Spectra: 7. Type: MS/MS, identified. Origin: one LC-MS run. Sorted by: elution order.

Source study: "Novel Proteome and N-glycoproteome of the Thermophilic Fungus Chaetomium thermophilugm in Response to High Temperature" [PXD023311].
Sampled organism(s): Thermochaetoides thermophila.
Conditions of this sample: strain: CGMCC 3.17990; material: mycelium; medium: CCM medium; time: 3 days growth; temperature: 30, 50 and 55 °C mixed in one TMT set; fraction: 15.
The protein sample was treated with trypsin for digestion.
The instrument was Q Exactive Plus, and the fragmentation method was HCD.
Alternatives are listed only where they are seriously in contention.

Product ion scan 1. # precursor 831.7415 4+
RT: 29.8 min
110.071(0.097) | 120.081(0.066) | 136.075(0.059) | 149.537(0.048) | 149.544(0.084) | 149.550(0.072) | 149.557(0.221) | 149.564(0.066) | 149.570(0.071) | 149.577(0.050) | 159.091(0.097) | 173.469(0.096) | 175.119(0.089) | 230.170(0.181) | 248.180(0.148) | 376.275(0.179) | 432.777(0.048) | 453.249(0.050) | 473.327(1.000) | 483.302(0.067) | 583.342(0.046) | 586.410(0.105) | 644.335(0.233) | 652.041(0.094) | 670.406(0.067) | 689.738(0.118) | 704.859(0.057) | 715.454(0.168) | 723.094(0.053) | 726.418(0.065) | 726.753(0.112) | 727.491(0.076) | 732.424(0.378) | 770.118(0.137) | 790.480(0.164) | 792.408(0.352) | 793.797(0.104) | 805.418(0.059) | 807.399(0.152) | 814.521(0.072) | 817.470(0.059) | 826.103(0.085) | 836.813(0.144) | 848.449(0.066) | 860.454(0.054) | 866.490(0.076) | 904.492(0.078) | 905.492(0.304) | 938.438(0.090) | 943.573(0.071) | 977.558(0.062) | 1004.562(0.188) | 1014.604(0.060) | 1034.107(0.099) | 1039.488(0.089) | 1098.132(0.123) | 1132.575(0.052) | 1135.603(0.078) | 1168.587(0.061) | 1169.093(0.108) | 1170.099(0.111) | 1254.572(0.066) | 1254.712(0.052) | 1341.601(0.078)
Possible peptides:
- (tmt)-LLIGTHTAEGK(tmt)PNYLQIAEVEIPK(tmt) isolated at M+2	99%
PTMs: a TMT 6/10/11-plex tag on the N-terminus, a TMT 6/10/11-plex tag on K11 and a TMT 6/10/11-plex tag on K24
Explained intensity: 48%
Fragment assignments:
y1: 376.275
y2: 473.327
y3: 586.410
y4: 715.454
y5: 814.521
y6: 943.573
y7: 1014.604
b5: 727.491
b6++: 432.777
b7++: 483.302
b9++: 583.342
b11++: 790.480
b14++: 977.558
b14+++: 652.041
b15++: 1034.107
b15+++: 689.738
b16++: 1098.132
b16+++: 732.424
b17+++: 770.118
b18+++: 793.797
b19++: 1254.712
b19+++: 836.813
H immonium: 110.071
Y immonium: 136.075
cleaved tag: 230.170

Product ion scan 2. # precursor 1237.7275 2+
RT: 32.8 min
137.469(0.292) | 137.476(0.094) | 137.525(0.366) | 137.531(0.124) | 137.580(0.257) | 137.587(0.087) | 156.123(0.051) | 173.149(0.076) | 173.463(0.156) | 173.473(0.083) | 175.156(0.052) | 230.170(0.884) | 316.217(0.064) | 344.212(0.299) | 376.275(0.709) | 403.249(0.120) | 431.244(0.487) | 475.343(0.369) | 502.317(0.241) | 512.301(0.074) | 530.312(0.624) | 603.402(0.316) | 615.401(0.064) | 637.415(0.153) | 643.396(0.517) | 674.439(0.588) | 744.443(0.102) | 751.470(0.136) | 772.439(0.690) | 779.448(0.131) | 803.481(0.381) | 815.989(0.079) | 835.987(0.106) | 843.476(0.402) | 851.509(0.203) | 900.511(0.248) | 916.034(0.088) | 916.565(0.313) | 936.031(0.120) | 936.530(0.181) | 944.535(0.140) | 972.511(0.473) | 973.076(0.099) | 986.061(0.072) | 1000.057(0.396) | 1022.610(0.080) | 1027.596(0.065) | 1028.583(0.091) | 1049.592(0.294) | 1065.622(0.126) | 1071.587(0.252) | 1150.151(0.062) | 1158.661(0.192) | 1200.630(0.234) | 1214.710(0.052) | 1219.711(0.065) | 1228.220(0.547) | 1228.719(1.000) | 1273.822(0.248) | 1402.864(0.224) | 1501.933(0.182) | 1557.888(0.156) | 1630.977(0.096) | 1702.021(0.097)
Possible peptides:
- (tmt)-NSVLEAEVEK(tmt)LEAQVK(tmt) isolated at M+1	99%
PTMs: a TMT 6/10/11-plex tag on the N-terminus, a TMT 6/10/11-plex tag on K10 and a TMT 6/10/11-plex tag on K16
Explained intensity: 83%
Fragment assignments:
y1: 376.275
y2: 475.343
y3: 603.402
y4: 674.439
y5: 803.481
y6: 916.565
y7: 1273.822
y8: 1402.864
y9: 1501.933
y9++: 751.470
y10: 1630.977
y10++: 815.989
y11: 1702.021
y11++: 851.509
y12++: 916.034
y15++: 1065.622
b1: 344.212
b2: 431.244
b3: 530.312
b4: 643.396
b5: 772.439
b6: 843.476
b7: 972.511
b8: 1071.587
b9: 1200.630
b10: 1557.888
b10++: 779.448
b11++: 835.987
b12++: 900.511
b13++: 936.031
b14++: 1000.057
b15++: 1049.592
b3-H2O: 512.301
a1: 316.217
a2: 403.249
a3: 502.317
a4: 615.401
a5: 744.443
parent-H2O++: 1228.220
parent-NH3++: 1228.719
cleaved tag: 230.170
b13++ iso1: 936.530

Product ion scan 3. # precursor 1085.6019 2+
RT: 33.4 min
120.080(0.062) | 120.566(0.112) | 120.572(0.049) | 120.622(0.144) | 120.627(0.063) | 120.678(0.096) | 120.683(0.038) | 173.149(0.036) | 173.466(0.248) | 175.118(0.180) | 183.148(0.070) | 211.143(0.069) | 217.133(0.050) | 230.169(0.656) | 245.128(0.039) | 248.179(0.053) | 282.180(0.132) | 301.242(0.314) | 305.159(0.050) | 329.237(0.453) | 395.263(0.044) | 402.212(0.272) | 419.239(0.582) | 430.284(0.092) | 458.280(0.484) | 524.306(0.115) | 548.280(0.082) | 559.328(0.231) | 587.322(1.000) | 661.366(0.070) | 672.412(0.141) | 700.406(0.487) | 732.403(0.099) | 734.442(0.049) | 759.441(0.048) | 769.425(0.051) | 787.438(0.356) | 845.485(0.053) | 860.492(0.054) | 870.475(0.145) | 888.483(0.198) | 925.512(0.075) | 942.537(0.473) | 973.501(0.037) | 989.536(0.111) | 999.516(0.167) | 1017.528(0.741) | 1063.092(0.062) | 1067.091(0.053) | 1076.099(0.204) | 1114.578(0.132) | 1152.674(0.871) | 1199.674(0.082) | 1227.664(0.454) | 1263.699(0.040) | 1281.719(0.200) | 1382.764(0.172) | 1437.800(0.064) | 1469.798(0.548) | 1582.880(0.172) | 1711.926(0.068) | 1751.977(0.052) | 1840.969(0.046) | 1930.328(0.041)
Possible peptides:
- (tmt)-VEEISTEPIPLALEPFR isolated at M+1	99%
PTMs: a TMT 6/10/11-plex tag on the N-terminus
Explained intensity: 91%
Fragment assignments:
y1: 175.118
y3: 419.239
y4: 548.280
y5: 661.366
y6: 732.403
y7: 845.485
y8: 942.537
y10: 1152.674
y11: 1281.719
y12: 1382.764
y13: 1469.798
y14: 1582.880
y15: 1711.926
y16: 1840.969
b1: 329.237
b2: 458.280
b3: 587.322
b4: 700.406
b5: 787.438
b6: 888.483
b7: 1017.528
b8: 1114.578
b9: 1227.664
b11: 1437.800
y2-NH3: 305.159
y3-NH3: 402.212
y8-NH3: 925.512
y11-H2O: 1263.699
b5-H2O: 769.425
b6-H2O: 870.475
b7-H2O: 999.516
a1: 301.242
a2: 430.284
a3: 559.328
a4: 672.412
a5: 759.441
a6: 860.492
a7: 989.536
a9: 1199.674
parent-H2O++: 1076.099
internal PI-CO: 183.148
internal PI: 211.143
internal PF-CO: 217.133
internal PF: 245.128
internal PLA: 282.180
internal IPLA: 395.263
internal PLALE: 524.306
F immonium: 120.080
cleaved tag: 230.169

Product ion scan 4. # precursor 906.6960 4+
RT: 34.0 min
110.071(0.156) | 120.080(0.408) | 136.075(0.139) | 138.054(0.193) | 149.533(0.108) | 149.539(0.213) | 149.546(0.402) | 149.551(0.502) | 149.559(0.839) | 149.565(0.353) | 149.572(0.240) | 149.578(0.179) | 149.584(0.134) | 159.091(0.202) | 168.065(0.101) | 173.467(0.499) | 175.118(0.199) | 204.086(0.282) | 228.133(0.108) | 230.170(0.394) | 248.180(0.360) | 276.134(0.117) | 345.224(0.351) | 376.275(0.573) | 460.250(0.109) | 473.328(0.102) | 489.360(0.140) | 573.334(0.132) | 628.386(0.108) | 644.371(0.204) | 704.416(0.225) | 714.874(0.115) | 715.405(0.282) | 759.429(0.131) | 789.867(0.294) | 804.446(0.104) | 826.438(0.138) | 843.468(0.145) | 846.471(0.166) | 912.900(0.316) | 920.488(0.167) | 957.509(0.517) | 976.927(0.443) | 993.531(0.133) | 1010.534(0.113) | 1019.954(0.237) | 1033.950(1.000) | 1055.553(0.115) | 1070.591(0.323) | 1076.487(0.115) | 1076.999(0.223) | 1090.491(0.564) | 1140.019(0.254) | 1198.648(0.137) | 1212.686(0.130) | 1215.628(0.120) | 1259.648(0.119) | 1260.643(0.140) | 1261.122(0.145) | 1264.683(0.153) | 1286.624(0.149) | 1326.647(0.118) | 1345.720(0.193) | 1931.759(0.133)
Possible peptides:
- (tmt)-VIFDTN(deam)NEYHDMDQNLVFQLNQAAIDGIR	95%
PTMs: a TMT 6/10/11-plex tag on the N-terminus and deamidation on N6
Explained intensity: 49%
Fragment assignments:
y1: 175.118
y3: 345.224
y4: 460.250
y5: 573.334
y6: 644.371
y7: 715.405
y8: 843.468
y9: 957.509
y10: 1070.591
y11: 1198.648
y12: 1345.720
b4: 704.416
b6: 920.488
b9: 1326.647
b11++: 789.867
b13++: 912.900
b14++: 976.927
b15++: 1033.950
b16++: 1090.491
b17++: 1140.019
y8-NH3: 826.438
y22-H2O++: 1286.624
internal NL: 228.133
internal FQ: 276.134
H immonium: 110.071
F immonium: 120.080
Y immonium: 136.075
cleaved tag: 230.170

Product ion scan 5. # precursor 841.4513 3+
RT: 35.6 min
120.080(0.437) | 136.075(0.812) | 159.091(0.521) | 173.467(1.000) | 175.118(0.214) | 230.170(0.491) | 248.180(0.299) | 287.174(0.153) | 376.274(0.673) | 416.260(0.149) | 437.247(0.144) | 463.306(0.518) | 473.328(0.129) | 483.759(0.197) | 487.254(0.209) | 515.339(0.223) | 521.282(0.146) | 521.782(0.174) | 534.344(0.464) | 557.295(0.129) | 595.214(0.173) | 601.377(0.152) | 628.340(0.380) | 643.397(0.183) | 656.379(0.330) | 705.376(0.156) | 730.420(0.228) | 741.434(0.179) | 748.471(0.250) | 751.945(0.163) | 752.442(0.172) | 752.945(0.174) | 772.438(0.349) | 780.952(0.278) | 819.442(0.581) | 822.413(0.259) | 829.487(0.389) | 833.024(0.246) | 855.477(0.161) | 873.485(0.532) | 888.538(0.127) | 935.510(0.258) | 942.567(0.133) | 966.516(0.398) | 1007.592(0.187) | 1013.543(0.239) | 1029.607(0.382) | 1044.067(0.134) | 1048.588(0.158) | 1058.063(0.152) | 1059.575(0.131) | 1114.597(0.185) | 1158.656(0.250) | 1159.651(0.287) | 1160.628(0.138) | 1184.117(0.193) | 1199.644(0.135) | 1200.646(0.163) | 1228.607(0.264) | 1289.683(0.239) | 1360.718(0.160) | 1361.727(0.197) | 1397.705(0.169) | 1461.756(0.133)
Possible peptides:
- (tmt)-DPTIYFFDVSVTSATLASK(tmt) isolated at M+2	90%
PTMs: a TMT 6/10/11-plex tag on the N-terminus and a TMT 6/10/11-plex tag on K19
Explained intensity: 32%
Fragment assignments:
y1: 376.274
y2: 463.306
y3: 534.344
y5: 748.471
y8: 1007.592
b4: 656.379
b5: 819.442
b6: 966.516
b8: 1228.607
y7-H2O: 888.538
F immonium: 120.080
Y immonium: 136.075
cleaved tag: 230.170

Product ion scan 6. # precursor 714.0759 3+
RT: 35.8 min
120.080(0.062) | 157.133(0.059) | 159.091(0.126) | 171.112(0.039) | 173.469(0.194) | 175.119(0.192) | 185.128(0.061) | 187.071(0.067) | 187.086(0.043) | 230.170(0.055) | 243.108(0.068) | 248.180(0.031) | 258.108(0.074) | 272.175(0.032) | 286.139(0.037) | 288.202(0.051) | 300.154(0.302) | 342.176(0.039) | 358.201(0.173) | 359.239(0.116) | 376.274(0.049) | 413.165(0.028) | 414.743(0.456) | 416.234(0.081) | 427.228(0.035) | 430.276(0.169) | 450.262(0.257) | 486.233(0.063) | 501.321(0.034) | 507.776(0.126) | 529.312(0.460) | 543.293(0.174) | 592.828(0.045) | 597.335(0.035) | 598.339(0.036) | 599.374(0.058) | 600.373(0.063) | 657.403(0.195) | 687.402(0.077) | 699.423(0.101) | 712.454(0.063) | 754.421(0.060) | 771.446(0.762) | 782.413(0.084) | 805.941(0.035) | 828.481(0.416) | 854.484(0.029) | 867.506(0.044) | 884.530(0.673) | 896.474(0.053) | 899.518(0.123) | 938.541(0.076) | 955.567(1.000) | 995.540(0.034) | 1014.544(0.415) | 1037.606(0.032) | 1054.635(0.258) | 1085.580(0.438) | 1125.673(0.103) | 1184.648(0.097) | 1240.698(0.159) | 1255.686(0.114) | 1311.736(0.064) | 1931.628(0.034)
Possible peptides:
- (tmt)-DALWLADAVAINQVAALR isolated at M+1	99%
PTMs: a TMT 6/10/11-plex tag on the N-terminus
Explained intensity: 75%
Fragment assignments:
y1: 175.119
y2: 288.202
y3: 359.239
y4: 430.276
y6: 657.403
y7: 771.446
y8: 884.530
y9: 955.567
y10: 1054.635
y11: 1125.673
y12: 1240.698
y13: 1311.736
b2: 416.234
b3: 529.312
b5: 828.481
b6: 899.518
b7: 1014.544
b8: 1085.580
b9: 1184.648
b10: 1255.686
y7-NH3: 754.421
y8-NH3: 867.506
y9-NH3: 938.541
y10-NH3: 1037.606
a3: 501.321
internal AL-CO: 157.133
internal AV: 171.112
internal AL: 185.128
internal AD: 187.071
internal NQ: 243.108
internal ADA: 258.108
internal DAV: 286.139
internal LAD: 300.154
internal NQV: 342.176
internal AINQ: 427.228
internal WLAD: 486.233
W immonium: 159.091
cleaved tag: 230.170

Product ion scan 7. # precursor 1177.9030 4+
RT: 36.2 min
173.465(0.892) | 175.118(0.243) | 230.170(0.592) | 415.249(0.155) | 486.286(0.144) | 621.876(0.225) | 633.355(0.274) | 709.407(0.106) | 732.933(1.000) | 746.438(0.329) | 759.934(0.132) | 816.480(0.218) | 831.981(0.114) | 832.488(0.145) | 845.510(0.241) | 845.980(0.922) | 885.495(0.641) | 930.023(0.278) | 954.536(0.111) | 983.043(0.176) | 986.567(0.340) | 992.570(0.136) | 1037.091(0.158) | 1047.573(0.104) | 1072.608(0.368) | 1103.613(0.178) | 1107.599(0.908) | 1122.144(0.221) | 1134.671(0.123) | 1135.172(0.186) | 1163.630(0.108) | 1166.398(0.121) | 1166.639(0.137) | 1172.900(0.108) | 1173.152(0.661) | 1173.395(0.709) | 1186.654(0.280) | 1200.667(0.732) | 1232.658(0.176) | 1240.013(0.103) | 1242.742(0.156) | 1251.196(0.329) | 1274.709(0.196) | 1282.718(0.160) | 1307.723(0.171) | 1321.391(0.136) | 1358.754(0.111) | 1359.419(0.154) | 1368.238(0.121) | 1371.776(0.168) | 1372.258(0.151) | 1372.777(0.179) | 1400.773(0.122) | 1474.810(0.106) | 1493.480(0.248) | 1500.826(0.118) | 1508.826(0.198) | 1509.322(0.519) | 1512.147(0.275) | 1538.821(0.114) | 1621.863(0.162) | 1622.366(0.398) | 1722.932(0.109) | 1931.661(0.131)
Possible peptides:
- (tmt)-GQAFIVFDK(tmt)PEPALTAVEELQGFELFEK(tmt)PMQVALAR isolated at M+2	99%
PTMs: a TMT 6/10/11-plex tag on the N-terminus, a TMT 6/10/11-plex tag on K9 and a TMT 6/10/11-plex tag on K28
Explained intensity: 75%
Fragment assignments:
y1: 175.118
y8: 885.495
y9: 1242.742
y9++: 621.876
y11++: 759.934
y12++: 816.480
y14++: 954.536
y15++: 983.043
y17++: 1103.613
y19++: 1232.658
y22++: 1368.238
y25++: 1508.826
y27++: 1621.863
y28+++: 1200.667
y32+++: 1358.754
b2: 415.249
b3: 486.286
b4: 633.355
b5: 746.438
b6: 845.510
b7: 992.570
b8: 1107.599
b9++: 732.933
b11++: 845.980
b13++: 930.023
b14++: 986.567
b15++: 1037.091
b16++: 1072.608
b17++: 1122.144
b18++: 1186.654
b19++: 1251.196
b20++: 1307.723
b28+++: 1274.709
parent-H2O++++: 1172.900
parent-NH3++++: 1173.152
cleaved tag: 230.170
parent-NH3++++ iso1: 1173.395
y25++ iso1: 1509.322
y27++ iso1: 1622.366